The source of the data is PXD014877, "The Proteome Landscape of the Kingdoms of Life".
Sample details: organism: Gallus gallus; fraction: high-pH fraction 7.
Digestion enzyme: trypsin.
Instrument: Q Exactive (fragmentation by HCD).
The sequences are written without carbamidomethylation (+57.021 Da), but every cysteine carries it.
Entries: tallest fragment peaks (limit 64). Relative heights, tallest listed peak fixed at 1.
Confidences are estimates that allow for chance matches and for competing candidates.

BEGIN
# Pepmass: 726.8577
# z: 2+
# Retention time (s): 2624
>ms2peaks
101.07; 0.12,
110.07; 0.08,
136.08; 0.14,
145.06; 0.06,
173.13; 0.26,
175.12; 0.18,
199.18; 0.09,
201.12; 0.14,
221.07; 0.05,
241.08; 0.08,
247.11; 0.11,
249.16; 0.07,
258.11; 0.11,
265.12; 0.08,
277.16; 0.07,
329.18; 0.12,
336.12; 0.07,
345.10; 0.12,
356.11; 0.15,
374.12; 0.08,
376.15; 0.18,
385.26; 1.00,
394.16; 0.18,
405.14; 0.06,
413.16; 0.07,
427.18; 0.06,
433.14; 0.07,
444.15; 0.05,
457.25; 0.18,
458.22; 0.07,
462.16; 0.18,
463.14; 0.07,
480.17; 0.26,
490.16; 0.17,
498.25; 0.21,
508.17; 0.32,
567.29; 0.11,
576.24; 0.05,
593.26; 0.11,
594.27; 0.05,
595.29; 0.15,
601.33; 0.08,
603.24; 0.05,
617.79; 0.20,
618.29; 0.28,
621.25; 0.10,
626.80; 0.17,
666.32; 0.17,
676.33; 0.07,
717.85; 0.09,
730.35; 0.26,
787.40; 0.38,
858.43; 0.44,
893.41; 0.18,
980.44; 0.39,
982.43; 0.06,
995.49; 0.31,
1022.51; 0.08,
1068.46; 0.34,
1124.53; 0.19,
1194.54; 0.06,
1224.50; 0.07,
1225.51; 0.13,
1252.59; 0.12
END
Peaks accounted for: 385.26 [y_3] | 858.43 [y_8] | 787.40 [y_7] | 1068.46 [b_10] | 995.49 [y_9] | 618.29 [y_11-NH3²⁺] | 173.13 [a_2] | 498.25 [y_9²⁺] | 617.79 [y_11-H2O²⁺] | 1124.53 [y_10] | 175.12 [y_1] | 626.80 [y_11²⁺] | 666.32 [b_6] | 595.29 [b_5] | 201.12 [b_2] | 101.07 [imm(Q)] | 1252.59 [y_11] | 329.18 [b_3] | 567.29 [a_5] | 258.11 [internal-QE] | 717.85 [precursor-H2O²⁺] | 110.07 [imm(H)] | 601.33 [y_5] | 676.33 [y_12²⁺] | 458.22 [b_4]
What it could be: {"TVQEHAGETDPIR": "99%"}
PTMs: none
Molecular formula: C60H97N19O23
Calculated monoisotopic mass: 1451.7005 Da
Share of listed intensity explained: 54%
Backbone bonds with an ion: 9 of 12
Organism: Gallus gallus
Order not shown by the fragments: G7-E8, T9-D10, P11-I12
Likely also present: EEDVSYGSEPGQR/2 at m/z 726.82, with 374.12 [b_3] | 457.25 [y_4] | 730.35 [y_7] | 893.41 [y_8] | 980.44 [y_9] | 1194.54 [y_11]